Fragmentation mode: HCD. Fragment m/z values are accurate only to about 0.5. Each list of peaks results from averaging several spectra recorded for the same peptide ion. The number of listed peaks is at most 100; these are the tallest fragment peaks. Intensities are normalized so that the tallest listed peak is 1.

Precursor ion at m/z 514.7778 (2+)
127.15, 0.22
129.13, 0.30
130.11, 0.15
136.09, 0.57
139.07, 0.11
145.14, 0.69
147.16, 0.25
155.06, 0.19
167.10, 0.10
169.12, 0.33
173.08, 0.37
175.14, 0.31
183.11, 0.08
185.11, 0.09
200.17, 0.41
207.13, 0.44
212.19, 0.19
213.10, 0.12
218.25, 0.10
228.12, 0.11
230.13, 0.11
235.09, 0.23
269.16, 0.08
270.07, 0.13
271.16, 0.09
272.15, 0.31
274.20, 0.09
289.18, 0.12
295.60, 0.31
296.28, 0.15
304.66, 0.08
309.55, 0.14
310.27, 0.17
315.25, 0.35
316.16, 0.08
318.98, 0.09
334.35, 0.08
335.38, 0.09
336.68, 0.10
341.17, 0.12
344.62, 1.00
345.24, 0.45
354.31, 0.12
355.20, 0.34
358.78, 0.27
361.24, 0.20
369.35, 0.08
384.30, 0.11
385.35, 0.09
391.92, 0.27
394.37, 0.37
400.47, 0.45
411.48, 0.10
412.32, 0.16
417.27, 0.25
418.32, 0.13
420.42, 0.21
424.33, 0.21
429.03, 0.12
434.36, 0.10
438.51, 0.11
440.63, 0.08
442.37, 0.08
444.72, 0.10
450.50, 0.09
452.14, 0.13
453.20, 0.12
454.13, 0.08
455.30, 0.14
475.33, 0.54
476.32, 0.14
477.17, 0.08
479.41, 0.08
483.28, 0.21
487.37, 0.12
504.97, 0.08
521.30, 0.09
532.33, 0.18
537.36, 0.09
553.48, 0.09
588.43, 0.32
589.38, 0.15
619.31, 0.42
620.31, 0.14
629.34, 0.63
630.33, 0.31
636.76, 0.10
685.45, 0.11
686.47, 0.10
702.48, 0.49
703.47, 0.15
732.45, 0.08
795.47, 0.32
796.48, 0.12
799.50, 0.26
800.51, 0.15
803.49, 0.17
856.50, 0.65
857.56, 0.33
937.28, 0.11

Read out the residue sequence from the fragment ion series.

Charge 2+ and m/z 514.7778 put the neutral mass of the precursor at 1027.541 Da.

y ladder, starting at 19.018 for water plus a proton, read from the C-terminus:
y1 175.14: +156.12 = R
y2 274.20: +99.06 = V
y3 361.24: +87.04 = S
y4 475.33: +114.09 = N
y5 588.43: +113.10 = L/I
y6 702.48: +114.05 = N
y7 799.50: +97.02 = P
y8 856.50: +57.00 = G
What remains between the final y ion and the whole peptide (MH+)? 172.05 = a gap consistent with A + T, or D + G

From the N-terminus, the b series, with one proton (1.007) as its origin:
b2 173.08: +172.07 = a gap consistent with A + T, or D + G
b3 230.13: +57.05 = G

Together the steps give <gap 172.07>GPNLNSVR, with each open stretch written as its mass. I and L are not distinguished.

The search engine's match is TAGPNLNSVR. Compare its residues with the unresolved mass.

The gap of 172.07 is TA, calculated 172.085.
The peptide's calculated mass is 1027.541 Da.

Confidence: secure, 99%
Annotated peaks:
a2: 145.14
b2-H2O: 155.06
b2: 173.08
y1: 175.14
b3-H2O: 212.19
b3: 230.13
y2: 274.20
y3: 361.24
y7^2: 400.47
y4: 475.33
y4 M+1: 476.32
b6-NH3: 537.36
y5: 588.43
y5 M+1: 589.38
y6-NH3: 685.45
y6: 702.48
y6 M+1: 703.47
y7: 799.50
y7 M+1: 800.51
y8: 856.50
y8 M+1: 857.56